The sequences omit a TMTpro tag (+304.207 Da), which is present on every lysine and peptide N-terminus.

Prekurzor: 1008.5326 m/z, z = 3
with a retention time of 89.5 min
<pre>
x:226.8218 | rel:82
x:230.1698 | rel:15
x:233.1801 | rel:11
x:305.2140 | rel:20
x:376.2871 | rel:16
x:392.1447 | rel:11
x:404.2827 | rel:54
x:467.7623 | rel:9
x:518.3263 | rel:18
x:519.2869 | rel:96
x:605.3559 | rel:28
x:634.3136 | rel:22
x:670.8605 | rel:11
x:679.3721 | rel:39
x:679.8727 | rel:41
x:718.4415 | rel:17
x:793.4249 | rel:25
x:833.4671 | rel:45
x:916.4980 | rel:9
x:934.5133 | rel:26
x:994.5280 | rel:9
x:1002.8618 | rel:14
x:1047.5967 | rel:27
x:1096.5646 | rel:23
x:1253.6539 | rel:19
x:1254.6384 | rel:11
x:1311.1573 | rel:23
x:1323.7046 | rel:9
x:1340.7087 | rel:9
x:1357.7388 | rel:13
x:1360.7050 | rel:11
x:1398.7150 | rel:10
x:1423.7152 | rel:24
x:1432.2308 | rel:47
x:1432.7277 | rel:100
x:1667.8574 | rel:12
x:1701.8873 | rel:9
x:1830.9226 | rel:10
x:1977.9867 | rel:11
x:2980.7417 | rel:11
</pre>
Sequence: VNSLDTLFEDIDQYKDSSVAR
Certainty: 99%
Modifications: only the fixed ones; Calculated monoisotopic mass: 3022.5744 Da; Mass error: +0.5 ppm; Bonds covered: 12 of 20; Protein's organism: Bdellovibrio bacteriovorus
Fragment annotation: 305.2140 cleaved tag, 376.2871 a1, 392.1447 FED internal, 404.2827 b1, 518.3263 b2, 519.2869 y5, 605.3559 b3, 634.3136 y6, 670.8605 y9-NH3(2+), 679.3721 y9(2+), 679.8727 y9(2+) iso1, 718.4415 b4, 793.4249 y11(2+), 833.4671 b5, 916.4980 b6-H2O, 934.5133 b6, 1002.8618 precursor-NH3(3+), 1047.5967 b7, 1323.7046 b9, 1340.7087 y9-NH3, 1357.7388 y9

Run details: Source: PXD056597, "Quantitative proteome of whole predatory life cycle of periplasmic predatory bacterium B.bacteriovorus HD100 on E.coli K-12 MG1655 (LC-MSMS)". Sample species: Bdellovibrio bacteriovorus HD100. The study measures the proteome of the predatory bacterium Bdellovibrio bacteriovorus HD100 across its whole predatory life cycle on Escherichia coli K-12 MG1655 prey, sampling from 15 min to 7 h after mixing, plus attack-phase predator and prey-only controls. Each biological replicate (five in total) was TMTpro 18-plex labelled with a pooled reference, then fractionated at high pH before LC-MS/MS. Sample conditions: strain: HD100 and K-12 MG1655; material: cell pellet; genotype: wild type; medium: Ca/HEPES buffer. enzyme=trypsin. Which instrument? Orbitrap Fusion Lumos.